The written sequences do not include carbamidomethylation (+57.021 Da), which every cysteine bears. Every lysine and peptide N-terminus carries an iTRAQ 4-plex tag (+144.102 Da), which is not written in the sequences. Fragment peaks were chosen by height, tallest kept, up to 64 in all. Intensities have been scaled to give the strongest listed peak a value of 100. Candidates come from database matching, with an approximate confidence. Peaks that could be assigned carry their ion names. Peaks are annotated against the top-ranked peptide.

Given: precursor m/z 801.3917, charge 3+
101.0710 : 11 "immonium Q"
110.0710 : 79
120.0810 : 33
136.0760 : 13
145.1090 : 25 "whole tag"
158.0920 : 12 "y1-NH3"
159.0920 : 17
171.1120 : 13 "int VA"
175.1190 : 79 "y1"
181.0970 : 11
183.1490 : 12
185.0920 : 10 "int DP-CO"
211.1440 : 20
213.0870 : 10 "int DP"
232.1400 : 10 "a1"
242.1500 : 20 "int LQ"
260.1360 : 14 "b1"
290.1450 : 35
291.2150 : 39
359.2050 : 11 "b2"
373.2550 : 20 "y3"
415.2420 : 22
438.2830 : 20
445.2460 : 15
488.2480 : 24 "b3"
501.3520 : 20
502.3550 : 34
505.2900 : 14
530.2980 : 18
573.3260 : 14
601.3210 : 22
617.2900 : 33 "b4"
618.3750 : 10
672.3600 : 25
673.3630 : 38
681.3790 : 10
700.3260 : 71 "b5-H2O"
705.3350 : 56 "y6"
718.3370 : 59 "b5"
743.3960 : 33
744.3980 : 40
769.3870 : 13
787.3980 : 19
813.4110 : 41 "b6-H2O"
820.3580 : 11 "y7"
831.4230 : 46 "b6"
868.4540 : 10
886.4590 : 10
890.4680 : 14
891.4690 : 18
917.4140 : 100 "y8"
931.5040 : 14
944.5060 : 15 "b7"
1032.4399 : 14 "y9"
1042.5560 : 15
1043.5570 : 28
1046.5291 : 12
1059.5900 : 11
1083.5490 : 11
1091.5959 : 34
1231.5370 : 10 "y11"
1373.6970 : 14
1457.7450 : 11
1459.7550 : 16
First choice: DVEETLLQVAQDPDCGDVVR - 0.99
Modified residues: only the fixed ones; Theoretical neutral mass: 2401.1553 Da; Mass error: -0.8 ppm; Intensity explained: 46%; Bonds covered: 14 of 19; From protein: Phosphatidate cytidylyltransferase, mitochondrial (Tamm41, Q3TUH1); Position in protein: 271-290; Species: Mus musculus; Precursor neutral mass: 2401.153 Da; Order not fixed by the main ion series: Q8-V9, A10-Q11, C15-D17

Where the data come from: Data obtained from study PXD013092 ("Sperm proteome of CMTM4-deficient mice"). Sample: Mus musculus. Recorded for this sample: material: sperm; itraq mix: Cmtm4 knockout and wild type. The proteins had been digested by trypsin. Data were collected on Q Exactive.